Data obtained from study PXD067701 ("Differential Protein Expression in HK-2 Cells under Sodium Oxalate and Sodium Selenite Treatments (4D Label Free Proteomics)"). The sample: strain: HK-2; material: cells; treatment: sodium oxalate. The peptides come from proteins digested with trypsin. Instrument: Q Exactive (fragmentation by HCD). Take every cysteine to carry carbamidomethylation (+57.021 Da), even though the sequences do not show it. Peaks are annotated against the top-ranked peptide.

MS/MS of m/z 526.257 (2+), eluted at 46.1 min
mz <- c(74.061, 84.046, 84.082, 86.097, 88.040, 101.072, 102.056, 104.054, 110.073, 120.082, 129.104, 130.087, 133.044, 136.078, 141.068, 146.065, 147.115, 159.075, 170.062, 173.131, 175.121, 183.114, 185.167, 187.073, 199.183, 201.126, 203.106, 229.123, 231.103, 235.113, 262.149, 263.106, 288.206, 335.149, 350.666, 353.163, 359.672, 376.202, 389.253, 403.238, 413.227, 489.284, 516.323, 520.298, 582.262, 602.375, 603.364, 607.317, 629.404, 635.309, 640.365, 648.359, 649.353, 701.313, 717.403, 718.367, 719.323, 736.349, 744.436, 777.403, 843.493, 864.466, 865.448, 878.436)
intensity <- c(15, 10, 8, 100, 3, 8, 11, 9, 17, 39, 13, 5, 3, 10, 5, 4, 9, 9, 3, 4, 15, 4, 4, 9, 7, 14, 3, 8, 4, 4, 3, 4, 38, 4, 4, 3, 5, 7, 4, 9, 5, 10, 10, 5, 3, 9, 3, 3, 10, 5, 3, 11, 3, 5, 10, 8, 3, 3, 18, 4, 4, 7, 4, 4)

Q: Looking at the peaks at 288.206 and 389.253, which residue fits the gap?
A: Gap 101.047: threonine (T), residue mass 101.048.

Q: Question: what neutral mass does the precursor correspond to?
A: (m/z − 1.00728) × 2 = 1050.499 Da.

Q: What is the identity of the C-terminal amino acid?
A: R, that is, arginine.

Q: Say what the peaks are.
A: 175.121 [y1+], 288.206 [y2+], 389.253 [y3+], 520.298 [y4+], 648.359 [y5+], 777.403 [y6+], 146.065 [a1+], 74.061 [T immonium], 84.046 [E-H2O immonium], 86.097 [L/I immonium], 101.072 [Q immonium], 102.056 [E immonium], 104.054 [M immonium]

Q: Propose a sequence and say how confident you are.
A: {"(ac)-MTEQMTLR": 0.99}

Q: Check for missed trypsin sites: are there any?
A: There are none.

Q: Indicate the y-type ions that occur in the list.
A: y1, y2, y3, y4, y5 and y6.